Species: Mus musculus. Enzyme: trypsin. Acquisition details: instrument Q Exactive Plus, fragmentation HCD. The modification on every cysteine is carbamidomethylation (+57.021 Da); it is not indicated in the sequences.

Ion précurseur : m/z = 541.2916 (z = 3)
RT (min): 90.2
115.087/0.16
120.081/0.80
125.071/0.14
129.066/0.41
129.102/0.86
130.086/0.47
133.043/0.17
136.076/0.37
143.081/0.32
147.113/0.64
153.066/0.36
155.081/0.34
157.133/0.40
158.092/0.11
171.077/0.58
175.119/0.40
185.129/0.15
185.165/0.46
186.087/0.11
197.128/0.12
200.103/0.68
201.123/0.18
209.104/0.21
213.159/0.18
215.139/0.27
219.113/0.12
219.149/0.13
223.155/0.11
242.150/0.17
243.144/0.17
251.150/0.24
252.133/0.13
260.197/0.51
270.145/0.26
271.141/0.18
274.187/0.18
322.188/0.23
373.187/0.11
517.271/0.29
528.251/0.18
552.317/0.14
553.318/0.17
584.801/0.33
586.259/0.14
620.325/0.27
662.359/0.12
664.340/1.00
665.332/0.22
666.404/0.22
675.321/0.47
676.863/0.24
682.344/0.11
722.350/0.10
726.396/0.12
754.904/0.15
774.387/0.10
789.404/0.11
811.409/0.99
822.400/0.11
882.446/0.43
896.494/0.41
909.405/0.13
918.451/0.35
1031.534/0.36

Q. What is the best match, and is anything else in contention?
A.
* [+42.0106]-AGVLAHLEEERDLK - 0.85

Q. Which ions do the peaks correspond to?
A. 129.10 y1-H2O+, 130.09 y1-NH3+, 143.08 a2+, 147.11 y1+, 153.07 b2-H2O+, 171.08 b2+, 242.15 a3+, 252.13 b3-H2O+, 260.20 y2+, 270.15 b3+, 322.19 int. LAH, 584.80 y9++, 620.33 y10++, 676.86 y11++, 726.40 y12++, 754.90 y13++, 789.40 y6+, 918.45 y7+, 1031.53 y8+

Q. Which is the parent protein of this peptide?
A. Myosin-10 (Myh10, Q61879), residues 772 to 785 (shared; other genes: 1).

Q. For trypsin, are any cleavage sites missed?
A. Number missed: 1, directly after R11.